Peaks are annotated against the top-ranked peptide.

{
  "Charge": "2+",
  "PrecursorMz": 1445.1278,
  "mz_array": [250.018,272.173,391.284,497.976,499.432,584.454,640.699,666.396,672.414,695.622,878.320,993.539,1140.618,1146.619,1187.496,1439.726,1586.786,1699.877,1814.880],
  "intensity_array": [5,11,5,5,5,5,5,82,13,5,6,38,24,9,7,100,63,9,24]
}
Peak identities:
y2	272.173
y6	666.396
y9	993.539
y10	1140.618
y13	1439.726
y14	1586.786
y15	1699.877
y16	1814.880
b8-98	878.320
ID: TSFDQDS[Phospho]DVDIFPSDFPTEPPSLPR
Est. probability: 40%
Close rivals: TS[Phospho]FDQDSDVDIFPSDFPTEPPSLPR (prob. 30%); T[Phospho]SFDQDSDVDIFPSDFPTEPPSLPR (prob. 20%)

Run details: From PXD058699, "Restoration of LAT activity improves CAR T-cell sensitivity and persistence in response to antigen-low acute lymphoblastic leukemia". The sample material stems from Homo sapiens. Proteins were cut into peptides with trypsin. These spectra were measured on Q Exactive HF-X. Peaks come from MaxQuant's processed lists, in which most multiply charged fragments are given as 1+.